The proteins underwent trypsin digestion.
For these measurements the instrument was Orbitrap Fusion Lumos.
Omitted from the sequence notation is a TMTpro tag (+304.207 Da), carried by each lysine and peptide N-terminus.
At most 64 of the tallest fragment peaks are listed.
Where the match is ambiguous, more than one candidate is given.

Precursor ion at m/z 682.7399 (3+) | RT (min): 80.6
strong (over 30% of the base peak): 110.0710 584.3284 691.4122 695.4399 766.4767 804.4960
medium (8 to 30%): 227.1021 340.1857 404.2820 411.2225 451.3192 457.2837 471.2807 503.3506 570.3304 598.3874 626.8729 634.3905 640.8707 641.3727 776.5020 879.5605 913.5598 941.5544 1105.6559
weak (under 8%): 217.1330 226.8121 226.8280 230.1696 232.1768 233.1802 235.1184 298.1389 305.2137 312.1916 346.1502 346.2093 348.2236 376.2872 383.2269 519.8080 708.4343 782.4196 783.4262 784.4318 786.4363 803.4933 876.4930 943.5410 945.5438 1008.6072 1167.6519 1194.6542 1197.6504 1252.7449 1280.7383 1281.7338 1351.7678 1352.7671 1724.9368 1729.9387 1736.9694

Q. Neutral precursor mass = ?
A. That works out to 2045.198 Da: (m/z − 1.00728) × 3.

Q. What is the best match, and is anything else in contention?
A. VVMGLHPEIAPFK (confidence 0.99)

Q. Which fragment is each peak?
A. 695.4399 (y3), 804.4960 (b5), 691.4122 (b4), 110.0710 (imm. H), 766.4767 (y4), 584.3284 (b8^2), 227.1021 (int. PE), 451.3192 (y1), 471.2807 (b6^2), 404.2820 (b1), 941.5544 (b6), 776.5020 (a5), 340.1857 (int. PEI), 503.3506 (b2), 1105.6559 (y7), 598.3874 (y2), 634.3905 (b3), 913.5598 (a6), 411.2225 (int. PEIA), 641.3727 (b9^2 iso1), 879.5605 (y5), 640.8707 (b9^2), 348.2236 (y3^2), 376.2872 (a1), 305.2137 (intact tag), 519.8080 (b7^2), 235.1184 (int. HP), 1008.6072 (y6), 1352.7671 (b10 iso1), 1167.6519 (b8), 1351.7678 (b10), 1281.7338 (b9 iso1), 1252.7449 (a9), 1280.7383 (b9)

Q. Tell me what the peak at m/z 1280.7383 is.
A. Peak at m/z 1280.7383, assigned b9: the first 9 residues (VVMGLHPEI), charge 1+.

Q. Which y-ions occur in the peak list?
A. y1, y2, y3, y4, y5, y6 and y7.